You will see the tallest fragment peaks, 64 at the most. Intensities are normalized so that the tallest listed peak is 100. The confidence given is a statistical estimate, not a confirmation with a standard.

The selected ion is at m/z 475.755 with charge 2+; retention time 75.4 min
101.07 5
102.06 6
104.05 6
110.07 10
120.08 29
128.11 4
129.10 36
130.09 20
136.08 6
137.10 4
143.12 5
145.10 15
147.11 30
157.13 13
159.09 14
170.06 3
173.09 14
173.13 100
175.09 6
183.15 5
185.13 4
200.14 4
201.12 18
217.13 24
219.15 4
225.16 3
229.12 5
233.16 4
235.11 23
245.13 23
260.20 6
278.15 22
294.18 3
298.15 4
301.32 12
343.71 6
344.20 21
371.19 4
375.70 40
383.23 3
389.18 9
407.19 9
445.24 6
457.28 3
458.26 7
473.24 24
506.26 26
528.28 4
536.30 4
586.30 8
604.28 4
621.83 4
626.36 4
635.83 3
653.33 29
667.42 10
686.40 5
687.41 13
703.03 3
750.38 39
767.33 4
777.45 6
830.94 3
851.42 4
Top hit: SIPFVEMK (99%)
Chemical formula: C44H71N9O12S
Theoretical neutral mass: 949.4943 Da
Bond coverage: 6 of 7
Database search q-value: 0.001
Species: Mus musculus
Stretches of unproven order: S1-I2
Assignments:
147.11,y1
278.15,y2
407.19,y3
506.26,y4
653.33,y5
750.38,y6
375.70,y6++
201.12,b2
445.24,b4
129.10,y1-H2O
130.09,y1-NH3
389.18,y3-H2O
173.13,a2
217.13,internal PF-CO
229.12,internal VE
245.13,internal PF
473.24,internal PFVE
604.28,internal PFVEM
102.06,imm(E)
104.05,imm(M)
120.08,imm(F)

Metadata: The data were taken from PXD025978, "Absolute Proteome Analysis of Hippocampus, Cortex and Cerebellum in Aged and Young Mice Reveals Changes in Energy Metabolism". Sample from Mus musculus. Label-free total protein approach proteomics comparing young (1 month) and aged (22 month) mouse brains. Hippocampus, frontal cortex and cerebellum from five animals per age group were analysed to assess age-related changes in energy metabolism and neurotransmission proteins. Sample conditions: strain: C57BL/10J; extract: SDS lysate, MED FASP LysC and trypsin digest. Protein cleavage by trypsin. The fragmentation method was HCD, and the measurements were made on Q Exactive HF.